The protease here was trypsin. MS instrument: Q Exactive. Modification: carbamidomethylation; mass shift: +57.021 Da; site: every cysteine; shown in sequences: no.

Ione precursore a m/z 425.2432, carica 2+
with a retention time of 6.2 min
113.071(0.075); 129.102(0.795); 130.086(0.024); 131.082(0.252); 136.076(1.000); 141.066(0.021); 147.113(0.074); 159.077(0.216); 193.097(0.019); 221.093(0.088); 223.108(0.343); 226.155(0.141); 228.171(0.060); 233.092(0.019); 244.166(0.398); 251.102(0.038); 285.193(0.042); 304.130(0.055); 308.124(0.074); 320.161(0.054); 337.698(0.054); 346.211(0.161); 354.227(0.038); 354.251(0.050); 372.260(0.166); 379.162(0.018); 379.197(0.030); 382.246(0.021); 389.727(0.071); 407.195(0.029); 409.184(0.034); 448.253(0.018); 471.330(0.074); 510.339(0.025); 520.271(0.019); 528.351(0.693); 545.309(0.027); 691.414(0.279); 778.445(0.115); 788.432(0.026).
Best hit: ASYGVKPK
Assignment confidence: 0.99
Elemental formula: C39H64N10O11; Theoretical neutral mass: 848.4756 Da; Error: -4.4 ppm; Matched intensity: 95%; Bond coverage: 7 of 7; Measured neutral mass: 848.472 Da; Peptide ends: one end was not made by the enzyme; Residues whose order the peaks leave open: none
Annotation:
113.071(0.075) (unassigned); 129.102(0.795) (y1-H2O); 130.086(0.024) (y1-NH3); 131.082(0.252) (a2); 136.076(1.000) (Y immonium); 141.066(0.021) (b2-H2O); 147.113(0.074) (y1); 159.077(0.216) (b2); 193.097(0.019) (internal-YG-CO); 221.093(0.088) (internal-YG); 223.108(0.343) (internal-SY-CO); 226.155(0.141) (y2-H2O); 228.171(0.060) (internal-VK); 233.092(0.019) (internal-SY-H2O); 244.166(0.398) (y2); 251.102(0.038) (internal-SY); 285.193(0.042) (internal-GVK); 304.130(0.055) (b3-H2O); 308.124(0.074) (internal-SYG); 320.161(0.054) (internal-YGV); 337.698(0.054) (y6-NH3^2); 346.211(0.161) (y6^2); 354.227(0.038) (unassigned); 354.251(0.050) (y3-H2O); 372.260(0.166) (y3); 379.162(0.018) (b4); 379.197(0.030) (unassigned); 382.246(0.021) (internal-GVKP); 389.727(0.071) (y7^2); 407.195(0.029) (internal-SYGV); 409.184(0.034) (unassigned); 448.253(0.018) (internal-YGVK); 471.330(0.074) (y4); 510.339(0.025) (unassigned); 520.271(0.019) (unassigned); 528.351(0.693) (y5); 545.309(0.027) (unassigned); 691.414(0.279) (y6); 778.445(0.115) (y7); 788.432(0.026) (unassigned).